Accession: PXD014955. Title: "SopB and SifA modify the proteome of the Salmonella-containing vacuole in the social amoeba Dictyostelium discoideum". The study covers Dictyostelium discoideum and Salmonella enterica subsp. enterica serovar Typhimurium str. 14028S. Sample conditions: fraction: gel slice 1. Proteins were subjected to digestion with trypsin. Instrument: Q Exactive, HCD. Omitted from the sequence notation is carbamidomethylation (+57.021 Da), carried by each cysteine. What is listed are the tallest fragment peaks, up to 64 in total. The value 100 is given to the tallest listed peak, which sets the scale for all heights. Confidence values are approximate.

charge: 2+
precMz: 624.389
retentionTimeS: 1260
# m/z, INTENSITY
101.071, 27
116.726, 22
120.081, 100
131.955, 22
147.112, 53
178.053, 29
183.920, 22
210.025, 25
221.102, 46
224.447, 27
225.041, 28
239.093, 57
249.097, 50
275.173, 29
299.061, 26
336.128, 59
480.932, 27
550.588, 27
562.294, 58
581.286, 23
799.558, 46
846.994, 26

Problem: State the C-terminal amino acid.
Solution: It is lysine (K).

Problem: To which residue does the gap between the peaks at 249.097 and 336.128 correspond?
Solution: Observed 87.031, residue mass 87.032, matched to serine (S).

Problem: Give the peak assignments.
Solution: 147.112 = y(1) +K; 799.558 = y(7); 249.097 = b(2) +(-17.03)-QH; 336.128 = b(3) +S; 562.294 = b(5) +IL; 221.102 = a(2); 101.071 = imm(Q)

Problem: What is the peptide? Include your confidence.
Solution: {"(-17.03)-QHSILLLSLIK": "confident"}

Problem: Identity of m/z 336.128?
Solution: That peak, m/z 336.128, is b(3): the first 3 residues (QHS), charge 1+.

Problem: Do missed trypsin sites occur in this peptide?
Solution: No site was missed.

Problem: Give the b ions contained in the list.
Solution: b2, b3 and b5.